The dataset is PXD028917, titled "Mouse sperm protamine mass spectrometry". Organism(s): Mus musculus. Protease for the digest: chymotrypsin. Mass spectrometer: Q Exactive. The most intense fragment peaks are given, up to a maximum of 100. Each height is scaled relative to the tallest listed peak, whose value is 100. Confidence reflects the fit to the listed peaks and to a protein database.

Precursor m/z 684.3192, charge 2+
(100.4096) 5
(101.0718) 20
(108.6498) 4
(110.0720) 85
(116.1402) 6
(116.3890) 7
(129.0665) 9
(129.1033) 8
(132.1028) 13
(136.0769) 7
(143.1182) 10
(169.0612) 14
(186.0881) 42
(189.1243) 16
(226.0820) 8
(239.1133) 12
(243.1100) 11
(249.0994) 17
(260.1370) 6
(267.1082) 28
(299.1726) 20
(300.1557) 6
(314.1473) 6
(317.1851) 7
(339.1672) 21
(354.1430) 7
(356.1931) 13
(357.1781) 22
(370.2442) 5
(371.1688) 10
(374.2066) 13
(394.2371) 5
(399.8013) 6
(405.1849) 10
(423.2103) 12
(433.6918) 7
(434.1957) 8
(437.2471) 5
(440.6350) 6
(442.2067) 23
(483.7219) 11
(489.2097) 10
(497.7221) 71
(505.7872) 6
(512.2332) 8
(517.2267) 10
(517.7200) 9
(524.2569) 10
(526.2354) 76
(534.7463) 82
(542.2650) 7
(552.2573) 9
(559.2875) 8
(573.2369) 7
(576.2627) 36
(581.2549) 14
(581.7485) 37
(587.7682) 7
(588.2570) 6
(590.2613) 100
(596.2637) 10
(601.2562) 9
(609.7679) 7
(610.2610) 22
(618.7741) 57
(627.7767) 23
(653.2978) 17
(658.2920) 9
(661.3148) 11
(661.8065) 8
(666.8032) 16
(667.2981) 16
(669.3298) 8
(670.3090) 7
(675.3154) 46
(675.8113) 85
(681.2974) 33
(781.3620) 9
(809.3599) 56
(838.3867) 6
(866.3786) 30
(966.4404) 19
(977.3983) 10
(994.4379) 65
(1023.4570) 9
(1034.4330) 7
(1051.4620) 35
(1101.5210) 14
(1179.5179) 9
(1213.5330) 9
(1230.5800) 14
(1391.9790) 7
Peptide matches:
- HEREEQGQGQGL (0.99)
Molecular formula: C54H86N20O22 | Calculated monoisotopic mass: 1366.6226 Da | Share of listed intensity explained: 73% | Order not shown by the fragments: none
Ions assigned:
imm(Q) 101.0718
imm(H) 110.0720
y1 132.1028
internal QG 186.0881
y2 189.1243
a2 239.1133
internal GQG 243.1100
b2-18 249.0994
b2 267.1082
y3-18 299.1726
y3-17 300.1557
internal QGQ 314.1473
y3 317.1851
y4-18 356.1931
y4-17 357.1781
internal QGQG 371.1688
y4 374.2066
b6(2+) 405.1849
b3 423.2103
b7(2+) 433.6918
b7(2+) M+1 434.1957
b8-17(2+) 489.2097
b8(2+) 497.7221
b9-18(2+) 517.2267
b9-17(2+) 517.7200
a4 524.2569
b9(2+) 526.2354
y6-17 542.2650
b4 552.2573
y6 559.2875
b10-18(2+) 581.2549
b10-17(2+) 581.7485
b10(2+) 590.2613
b11-18(2+) 609.7679
b11-17(2+) 610.2610
b11(2+) 618.7741
y7-17 670.3090
p-18(2+) 675.3154
p-17(2+) 675.8113
b5 681.2974
a6 781.3620
b6 809.3599
a7 838.3867
b7 866.3786
a8 966.4404
b8-17 977.3983
b8 994.4379
b9-17 1034.4330
b9 1051.4620
y10 1101.5210
b10 1179.5179
y11-17 1213.5330
y11 1230.5800